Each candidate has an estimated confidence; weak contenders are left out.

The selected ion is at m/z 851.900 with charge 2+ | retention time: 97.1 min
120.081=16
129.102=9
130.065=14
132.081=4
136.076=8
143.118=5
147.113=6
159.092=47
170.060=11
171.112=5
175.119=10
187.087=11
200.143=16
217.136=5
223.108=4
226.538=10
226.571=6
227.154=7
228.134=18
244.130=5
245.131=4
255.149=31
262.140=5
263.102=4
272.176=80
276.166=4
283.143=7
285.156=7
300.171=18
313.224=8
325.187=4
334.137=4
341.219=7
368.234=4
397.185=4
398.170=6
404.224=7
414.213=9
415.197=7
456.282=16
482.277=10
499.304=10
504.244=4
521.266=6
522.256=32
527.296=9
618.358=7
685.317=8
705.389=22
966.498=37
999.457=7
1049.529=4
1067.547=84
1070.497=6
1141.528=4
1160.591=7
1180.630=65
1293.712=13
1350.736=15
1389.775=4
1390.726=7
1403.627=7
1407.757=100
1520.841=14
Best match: WIDFAAGAWYPYN[+0.9840]K
Certainty: near certain, 98%
Alternative assignments: none found
Modifications: deamidation on N13
Bond coverage: 9 of 13
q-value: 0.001
From protein: Uncharacterized protein (Ferpe_1343, H9UD27)
Location: 735-748
Ion assignments: 272.176 [a2], 159.092 [imm(W)], 522.256 [y4], 300.171 [b2], 120.081 [imm(F)], 129.102 [y1-H2O], 685.317 [y5], 136.076 [imm(Y)], 999.457 [y8], 415.197 [b3], 1403.627 [y12], 1070.497 [y9], 147.113 [y1], 262.140 [y2], 244.130 [y2-H2O], 397.185 [b3-H2O], 334.137 [int DFA], 504.244 [y4-H2O], 1141.528 [y10]

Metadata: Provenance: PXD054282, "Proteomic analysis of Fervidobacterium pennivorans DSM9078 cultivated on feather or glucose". The sample was prepared from Fervidobacterium pennivorans DSM 9078. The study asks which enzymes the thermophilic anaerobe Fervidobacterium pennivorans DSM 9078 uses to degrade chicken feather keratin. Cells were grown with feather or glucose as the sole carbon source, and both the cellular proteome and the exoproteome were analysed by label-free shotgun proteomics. Recorded for this sample: strain: DSM 9078; genome: CP003260. The protease here was trypsin. The instrument used was Orbitrap Exploris 480.